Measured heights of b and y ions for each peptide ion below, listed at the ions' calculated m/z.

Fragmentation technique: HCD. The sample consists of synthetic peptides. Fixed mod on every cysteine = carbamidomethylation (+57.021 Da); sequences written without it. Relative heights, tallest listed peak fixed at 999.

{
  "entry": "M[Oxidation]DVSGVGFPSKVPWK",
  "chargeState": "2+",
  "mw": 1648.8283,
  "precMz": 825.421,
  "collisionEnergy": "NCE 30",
  "peakList": [[147.113, 110, "y1"], [263.070, 669, "b2"], [362.138, 869, "b3"], [430.245, 40, "y3"], [449.170, 170, "b4"], [506.192, 180, "b5"], [605.260, 90, "b6"], [644.856, 70, "y12(2+)"], [657.408, 60, "y5"], [662.281, 90, "b7"], [694.390, 120, "y13(2+)"], [809.350, 110, "b8"], [841.493, 999, "y7"], [988.561, 160, "y8"], [1045.583, 979, "y9"], [1144.651, 150, "y10"], [1201.673, 310, "y11"], [1288.705, 689, "y12"], [1387.773, 100, "y13"]]
}

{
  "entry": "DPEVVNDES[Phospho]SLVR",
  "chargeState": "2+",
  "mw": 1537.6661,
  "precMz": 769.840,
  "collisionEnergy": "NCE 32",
  "peakList": [[175.119, 110, "y1"], [213.087, 220, "b2"], [342.130, 999, "b3"], [441.198, 400, "b4"], [540.266, 140, "b5"], [885.371, 50, "y7"], [999.414, 220, "y8"], [1098.483, 360, "y9"], [1197.551, 90, "y10"]]
}

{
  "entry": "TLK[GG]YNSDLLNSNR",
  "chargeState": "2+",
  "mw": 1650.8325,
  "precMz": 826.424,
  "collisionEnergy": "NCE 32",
  "peakList": [[175.119, 50, "y1"], [215.139, 50, "b2"], [289.162, 30, "y2"], [376.194, 100, "y3"], [457.277, 440, "b3"], [490.237, 240, "y4"], [603.321, 190, "y5"], [620.340, 60, "b4"], [716.405, 310, "y6"], [719.358, 150, "y11(2+)"], [831.432, 160, "y7"], [918.464, 320, "y8"], [1032.507, 699, "y9"], [1195.570, 999, "y10"], [1437.708, 160, "y11"]]
}

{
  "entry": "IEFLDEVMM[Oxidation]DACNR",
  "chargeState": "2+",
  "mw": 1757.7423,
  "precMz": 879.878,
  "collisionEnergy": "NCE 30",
  "peakList": [[175.119, 180, "y1"], [243.134, 999, "b2"], [289.162, 240, "y2"], [390.202, 659, "b3"], [449.193, 260, "y3"], [457.170, 50, "y7(2+)"], [503.286, 50, "b4"], [520.230, 350, "y4"], [618.313, 130, "b5"], [635.257, 360, "y5"], [747.356, 120, "b6"], [782.292, 400, "y6"], [846.424, 70, "b7"], [913.332, 959, "y7"], [1012.401, 450, "y8"], [1141.443, 450, "y9"], [1256.470, 789, "y10"], [1369.554, 280, "y11"], [1516.623, 200, "y12"]]
}

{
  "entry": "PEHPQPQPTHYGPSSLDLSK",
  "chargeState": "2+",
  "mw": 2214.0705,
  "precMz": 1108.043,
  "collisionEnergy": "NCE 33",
  "peakList": [[147.113, 30, "y1"], [234.145, 140, "y2"], [347.229, 210, "y3"], [364.162, 999, "b3"], [462.256, 240, "y4"], [575.340, 120, "y5"], [589.273, 799, "b5"], [662.372, 100, "y6"], [685.318, 40, "b12(2+)"], [701.354, 40, "y13(2+)"], [749.404, 30, "y7"], [813.910, 250, "y15(2+)"], [814.384, 629, "b7"], [820.876, 40, "b15(2+)"], [846.457, 200, "y8"], [877.418, 130, "b16(2+)"], [903.478, 390, "y9"], [926.465, 430, "y17(2+)"], [934.932, 569, "b17(2+)"], [991.474, 270, "b18(2+)"], [994.995, 290, "y18(2+)"], [1034.990, 150, "b19(2+)"], [1059.516, 40, "y19(2+)"], [1066.542, 310, "y10"], [1149.544, 160, "b10"], [1203.600, 60, "y11"], [1312.607, 160, "b11"], [1369.628, 100, "b12"], [1401.701, 290, "y13"], [1626.812, 280, "y15"], [1851.924, 60, "y17"]]
}

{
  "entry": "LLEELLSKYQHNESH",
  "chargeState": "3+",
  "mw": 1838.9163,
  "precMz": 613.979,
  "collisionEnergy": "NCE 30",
  "peakList": [[227.175, 430, "b2"], [243.109, 120, "y2"], [312.130, 20, "y5(2+)"], [356.218, 80, "b3"], [485.261, 150, "b4"], [486.194, 20, "y4"], [565.255, 170, "y9(2+)"], [598.345, 40, "b5"], [621.797, 260, "y10(2+)"], [678.339, 210, "y11(2+)"], [742.860, 340, "y12(2+)"], [807.381, 999, "y13(2+)"], [863.923, 280, "y14(2+)"], [1129.502, 90, "y9"], [1242.586, 40, "y10"]]
}

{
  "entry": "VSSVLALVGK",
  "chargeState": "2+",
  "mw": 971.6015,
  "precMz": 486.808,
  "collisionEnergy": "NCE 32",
  "peakList": [[147.113, 260, "y1"], [187.108, 669, "b2"], [204.134, 330, "y2"], [244.166, 110, "y5(2+)"], [274.140, 100, "b3"], [300.708, 70, "y6(2+)"], [303.203, 400, "y3"], [373.208, 30, "b4"], [416.287, 250, "y4"], [486.292, 420, "b5"], [487.324, 559, "y5"], [557.329, 20, "b6"], [600.408, 929, "y6"], [670.413, 50, "b7"], [699.476, 250, "y7"], [786.508, 999, "y8"], [873.540, 859, "y9"]]
}

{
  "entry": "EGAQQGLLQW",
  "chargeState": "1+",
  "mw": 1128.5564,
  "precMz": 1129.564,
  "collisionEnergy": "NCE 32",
  "peakList": [[258.108, 237, "b3"], [333.156, 421, "y2"], [386.167, 500, "b4"], [446.240, 131, "y3"], [514.226, 473, "b5"], [571.247, 500, "b6"], [684.331, 999, "b7"], [744.404, 105, "y6"], [797.415, 657, "b8"], [925.474, 237, "b9"]]
}

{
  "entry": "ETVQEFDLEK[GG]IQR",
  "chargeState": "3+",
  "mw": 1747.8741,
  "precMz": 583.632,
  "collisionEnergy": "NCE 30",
  "peakList": [[175.119, 539, "y1"], [208.634, 20, "y3(2+)"], [231.098, 230, "b2"], [303.178, 809, "y2"], [329.703, 230, "y4(2+)"], [394.225, 110, "y5(2+)"], [416.262, 999, "y3"], [450.767, 460, "y6(2+)"], [458.225, 40, "b4"], [508.280, 200, "y7(2+)"], [581.814, 360, "y8(2+)"], [587.267, 40, "b5"], [646.336, 300, "y9(2+)"], [658.399, 999, "y4"], [710.365, 200, "y10(2+)"], [734.336, 30, "b6"], [759.899, 160, "y11(2+)"], [787.442, 899, "y5"], [810.423, 50, "y12(2+)"], [900.526, 380, "y6"], [1015.553, 400, "y7"], [1162.621, 250, "y8"], [1291.664, 140, "y9"]]
}

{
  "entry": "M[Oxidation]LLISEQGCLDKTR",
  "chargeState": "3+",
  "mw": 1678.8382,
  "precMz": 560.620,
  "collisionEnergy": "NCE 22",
  "peakList": [[202.634, 10, "y3(2+)"], [261.127, 300, "b2"], [374.211, 310, "b3"], [404.262, 20, "y3"], [425.216, 20, "y7(2+)"], [487.295, 50, "b4"], [489.245, 50, "y8(2+)"], [519.289, 10, "y4"], [553.767, 80, "y9(2+)"], [597.283, 629, "y10(2+)"], [653.825, 949, "y11(2+)"], [710.367, 999, "y12(2+)"], [766.909, 90, "y13(2+)"], [849.425, 10, "y7"]]
}

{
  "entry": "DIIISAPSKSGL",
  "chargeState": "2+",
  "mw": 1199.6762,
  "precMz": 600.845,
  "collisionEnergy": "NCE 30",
  "peakList": [[132.102, 30, "y1"], [189.123, 30, "y2"], [229.118, 929, "b2"], [276.155, 10, "y3"], [294.671, 20, "y6(2+)"], [330.190, 10, "y7(2+)"], [342.202, 879, "b3"], [404.250, 100, "y4"], [455.286, 110, "b4"], [491.282, 40, "y5"], [542.318, 40, "b5"], [588.335, 999, "y6"], [613.356, 10, "b6"], [659.372, 300, "y7"], [746.404, 769, "y8"], [859.488, 420, "y9"], [972.572, 90, "y10"], [1069.589, 20, "b11"]]
}

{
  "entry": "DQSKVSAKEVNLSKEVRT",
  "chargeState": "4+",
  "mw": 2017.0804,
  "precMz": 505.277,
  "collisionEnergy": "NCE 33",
  "peakList": [[120.066, 78, "y1"], [244.093, 375, "b2"], [276.167, 62, "y2"], [316.690, 125, "y5(2+)"], [331.125, 47, "b3"], [360.206, 140, "y6(2+)"], [375.235, 343, "y3"], [396.207, 31, "b11(3+)"], [416.748, 78, "y7(2+)"], [434.917, 109, "y11(3+)"], [458.596, 47, "y12(3+)"], [459.220, 31, "b4"], [473.769, 125, "y8(2+)"], [487.251, 62, "b9(2+)"], [487.607, 172, "y13(3+)"], [504.278, 687, "y4"], [520.630, 203, "y14(3+)"], [523.304, 187, "y9(2+)"], [536.785, 31, "b10(2+)"], [558.288, 78, "b5"], [563.328, 156, "y15(3+)"], [587.825, 406, "y10(2+)"], [592.339, 999, "y16(3+)"], [593.807, 125, "b11(2+)"], [632.373, 421, "y5"], [635.025, 31, "y17(3+)"], [645.320, 47, "b6"], [650.349, 62, "b12(2+)"], [651.872, 219, "y11(2+)"], [687.391, 125, "y12(2+)"], [693.865, 16, "b13(2+)"], [716.357, 47, "b7"], [719.405, 343, "y6"], [730.907, 343, "y13(2+)"], [780.441, 297, "y14(2+)"], [832.489, 62, "y7"], [946.532, 78, "y8"], [1045.600, 31, "y9"], [1174.643, 31, "y10"]]
}

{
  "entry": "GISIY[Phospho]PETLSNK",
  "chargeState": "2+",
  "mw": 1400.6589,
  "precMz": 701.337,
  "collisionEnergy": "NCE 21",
  "peakList": [[147.113, 20, "y1"], [171.113, 30, "b2"], [258.145, 50, "b3"], [348.188, 30, "y3"], [371.229, 30, "b4"], [461.272, 10, "y4"], [516.226, 20, "y8(2+)"], [562.320, 10, "y5"], [572.768, 240, "y9(2+)"], [614.259, 140, "b5"], [616.284, 999, "y10(2+)"], [788.415, 320, "y7"], [1031.444, 220, "y8"], [1054.486, 10, "b9"], [1144.529, 40, "y9"], [1231.561, 70, "y10"]]
}